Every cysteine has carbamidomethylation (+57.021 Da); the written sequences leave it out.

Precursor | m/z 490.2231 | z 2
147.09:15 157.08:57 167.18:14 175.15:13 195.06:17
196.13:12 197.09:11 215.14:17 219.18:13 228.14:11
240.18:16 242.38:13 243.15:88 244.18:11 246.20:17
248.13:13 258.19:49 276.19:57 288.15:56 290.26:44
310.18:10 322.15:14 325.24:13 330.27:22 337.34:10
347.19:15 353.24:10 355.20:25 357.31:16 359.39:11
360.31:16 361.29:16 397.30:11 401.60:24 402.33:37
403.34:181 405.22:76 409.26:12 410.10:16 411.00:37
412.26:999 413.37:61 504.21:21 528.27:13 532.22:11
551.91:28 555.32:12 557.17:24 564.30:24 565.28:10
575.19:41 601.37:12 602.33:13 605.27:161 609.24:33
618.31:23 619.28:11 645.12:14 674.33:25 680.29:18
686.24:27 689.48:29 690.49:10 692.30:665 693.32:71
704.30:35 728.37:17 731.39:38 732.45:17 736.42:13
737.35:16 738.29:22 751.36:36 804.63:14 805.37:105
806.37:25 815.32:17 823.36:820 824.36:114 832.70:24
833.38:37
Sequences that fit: {"GVMSEAEEK": 0.99}
Mods: none; Precursor mass error: -1.2 ppm; Share of listed intensity explained: 75%; Bond coverage: 7 of 8; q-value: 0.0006; Protein's organism: Bdellovibrio bacteriovorus; Measured neutral mass: 978.432 Da; Order taken from the database: G1-V2
Peak identities:
- b2, 157.08
- y2-H2O, 258.19
- y2, 276.19
- b3, 288.15
- y7-H2O++, 403.34
- y3, 405.22
- y7++, 412.26
- b5, 504.21
- b6-H2O, 557.17
- b6, 575.19
- y5, 605.27
- y6-H2O, 674.33
- b7-H2O, 686.24
- y6, 692.30
- y6 iso1, 693.32
- b7, 704.30
- y7-H2O or a8, 805.37
- y7, 823.36
- y7 iso1, 824.36
- b8, 833.38

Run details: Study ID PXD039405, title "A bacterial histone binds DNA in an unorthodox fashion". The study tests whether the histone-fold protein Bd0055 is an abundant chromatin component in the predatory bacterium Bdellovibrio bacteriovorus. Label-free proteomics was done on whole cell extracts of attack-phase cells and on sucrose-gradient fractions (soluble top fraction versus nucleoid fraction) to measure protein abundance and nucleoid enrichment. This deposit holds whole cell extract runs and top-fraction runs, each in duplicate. Sample details: organism: Bdellovibrio bacteriovorus; material: cells; extract: sucrose gradient top fraction (soluble cytosolic proteins); method: LTQ Orbitrap Velos, CID, 120 min stepped gradient. The peptides come from proteins digested with trypsin. The spectra were recorded with CID fragmentation. Expect fragment mass errors of up to 0.5 m/z.